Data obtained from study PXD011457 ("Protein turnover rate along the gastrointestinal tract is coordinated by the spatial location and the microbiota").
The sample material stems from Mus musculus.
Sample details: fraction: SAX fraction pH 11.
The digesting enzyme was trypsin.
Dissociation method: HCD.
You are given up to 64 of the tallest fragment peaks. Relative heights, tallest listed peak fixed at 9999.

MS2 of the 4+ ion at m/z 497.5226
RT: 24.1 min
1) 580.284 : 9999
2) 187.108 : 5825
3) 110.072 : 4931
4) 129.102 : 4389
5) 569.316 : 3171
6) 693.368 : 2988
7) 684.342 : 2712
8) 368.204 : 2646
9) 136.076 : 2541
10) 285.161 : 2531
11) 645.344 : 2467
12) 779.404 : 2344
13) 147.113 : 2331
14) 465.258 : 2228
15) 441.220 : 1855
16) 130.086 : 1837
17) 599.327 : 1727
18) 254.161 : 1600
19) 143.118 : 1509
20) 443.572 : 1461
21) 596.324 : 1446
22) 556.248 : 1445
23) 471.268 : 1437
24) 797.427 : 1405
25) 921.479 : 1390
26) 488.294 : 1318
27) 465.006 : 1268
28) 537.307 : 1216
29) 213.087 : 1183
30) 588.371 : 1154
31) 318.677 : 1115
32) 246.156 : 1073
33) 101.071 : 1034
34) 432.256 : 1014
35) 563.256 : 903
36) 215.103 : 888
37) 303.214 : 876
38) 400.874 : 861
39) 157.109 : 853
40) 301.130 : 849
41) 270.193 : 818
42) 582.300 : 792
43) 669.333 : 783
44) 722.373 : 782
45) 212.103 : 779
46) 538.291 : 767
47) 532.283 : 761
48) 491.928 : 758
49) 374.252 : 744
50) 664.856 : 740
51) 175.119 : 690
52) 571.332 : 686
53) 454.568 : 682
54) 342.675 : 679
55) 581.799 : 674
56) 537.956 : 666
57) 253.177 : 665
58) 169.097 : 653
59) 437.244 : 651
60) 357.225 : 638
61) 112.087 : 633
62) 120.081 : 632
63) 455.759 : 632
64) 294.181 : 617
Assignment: RISNQVTDSSRERPITK [fairly high, 90%]
Mods: none
Formula: C81H143N29O29
Theoretical neutral mass: 1986.0606 Da
Mass error: +0.3 ppm
Matched intensity: 20%
Bonds covered: 7 of 16
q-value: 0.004
From protein: Disheveled-associated activator of morphogenesis 1 (Daam1, Q8BPM0)
Protein positions: 1058-1074
Protein's organism: Mus musculus
Neutral mass: 1986.061 Da
Residues whose order the peaks leave open: R1-I2, T7-D8, S9-T16
Fragment ions:
y1-18 129.102
y11^2 645.344
y1 147.113
y1-17 130.086
b5 599.327
b4 471.268
y9^2 537.307
Q immonium 101.071
b2 270.193
b5-17 582.300
a5 571.332
b3 357.225
R-17 immonium 112.087
Likely co-fragmented peptide: RPNPDILDHERK [z=3] - b2 254.161, y2 303.214, b3 368.204, y3 432.256, b4 465.258, y4 569.316, b5 580.284, y5 684.342, b6 693.368, y6 797.427, b8 921.479